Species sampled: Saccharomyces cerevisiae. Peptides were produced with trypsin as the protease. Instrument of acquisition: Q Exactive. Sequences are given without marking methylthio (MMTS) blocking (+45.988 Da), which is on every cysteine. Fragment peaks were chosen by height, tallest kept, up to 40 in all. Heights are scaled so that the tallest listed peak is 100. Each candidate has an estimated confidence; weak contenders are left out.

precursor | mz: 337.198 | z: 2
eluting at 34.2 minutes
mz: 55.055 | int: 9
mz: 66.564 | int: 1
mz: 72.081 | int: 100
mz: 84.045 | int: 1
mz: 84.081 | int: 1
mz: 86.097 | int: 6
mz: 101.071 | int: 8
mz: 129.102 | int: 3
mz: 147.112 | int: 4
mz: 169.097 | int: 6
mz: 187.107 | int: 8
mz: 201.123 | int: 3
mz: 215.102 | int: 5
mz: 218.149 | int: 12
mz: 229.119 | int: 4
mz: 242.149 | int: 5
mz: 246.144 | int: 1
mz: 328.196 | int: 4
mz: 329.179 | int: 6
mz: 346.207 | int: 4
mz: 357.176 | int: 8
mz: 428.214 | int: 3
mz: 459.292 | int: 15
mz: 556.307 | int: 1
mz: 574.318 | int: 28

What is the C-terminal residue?
Lysine [K].

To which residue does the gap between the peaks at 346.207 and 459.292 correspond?
The spacing of 113.085 matches leucine or isoleucine (L/I), whose residue mass is 113.084.

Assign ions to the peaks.
72.08 -> immonium V, 459.29 -> y_5, 218.15 -> y_2, 187.11 -> a_2, 329.18 -> y_4-NH3, 86.10 -> immonium L/I, 215.10 -> b_2, 242.15 -> internal-LGA, 147.11 -> y_1, 346.21 -> y_4, 328.20 -> y_4-H2O, 201.12 -> y_2-NH3, 129.10 -> y_1-H2O, 84.08 -> immonium K-NH3

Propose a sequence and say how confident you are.
DVLGAAK
Confidence: highly likely

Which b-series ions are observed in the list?
b2.

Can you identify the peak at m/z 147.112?
The peak at m/z 147.112 is y_1: the last residue (K), charge 1+.

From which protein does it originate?
ATP-dependent RNA helicase HAS1 (HAS1, Q03532), residues 81 to 87.